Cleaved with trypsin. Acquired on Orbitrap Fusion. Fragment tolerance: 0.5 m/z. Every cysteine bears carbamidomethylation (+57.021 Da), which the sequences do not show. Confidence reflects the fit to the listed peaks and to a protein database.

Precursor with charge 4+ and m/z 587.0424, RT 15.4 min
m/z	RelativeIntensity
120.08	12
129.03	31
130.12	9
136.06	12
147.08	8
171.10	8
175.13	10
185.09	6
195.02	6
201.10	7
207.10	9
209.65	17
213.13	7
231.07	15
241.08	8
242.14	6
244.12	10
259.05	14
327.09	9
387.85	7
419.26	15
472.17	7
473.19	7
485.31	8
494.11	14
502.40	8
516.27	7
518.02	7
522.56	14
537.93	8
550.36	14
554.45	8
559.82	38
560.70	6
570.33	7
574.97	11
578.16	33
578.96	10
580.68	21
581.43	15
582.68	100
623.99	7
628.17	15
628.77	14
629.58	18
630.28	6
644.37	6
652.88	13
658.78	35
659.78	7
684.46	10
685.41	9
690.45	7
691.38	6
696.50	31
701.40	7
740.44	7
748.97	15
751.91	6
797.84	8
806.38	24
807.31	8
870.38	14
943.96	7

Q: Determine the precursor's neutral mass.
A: That works out to 2344.140 Da: (m/z − 1.00728) × 4.

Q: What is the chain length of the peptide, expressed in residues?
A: Residues: 19.

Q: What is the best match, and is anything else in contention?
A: EELSFKDQIHSQEINESRR [secure]

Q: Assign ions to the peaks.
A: 120.08 is imm(F) | 175.13 is y1 | 209.65 is y3++ | 231.07 is a2 | 241.08 is b2-H2O | 259.05 is b2 | 387.85 is y6++ | 419.26 is y10+++ | 516.27 is y8++ | 559.82 is y9++ | 580.68 is y14+++ | 582.68 is p-H2O++++ | 628.17 is y10++ | 644.37 is y5-NH3 | 658.78 is y16+++ | 696.50 is y17+++ | 748.97 is y12++ | 806.38 is y13++ | 870.38 is y14++ | 943.96 is y15++

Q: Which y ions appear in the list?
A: y1, y3, y6, y8, y9, y10, y12, y13, y14, y15, y16 and y17.

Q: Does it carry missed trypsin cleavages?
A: Yes, 2: after K6 and R18.

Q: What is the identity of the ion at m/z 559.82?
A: The m/z 559.82 peak is y9++, meaning the last 9 residues (SQEINESRR), charge 2+.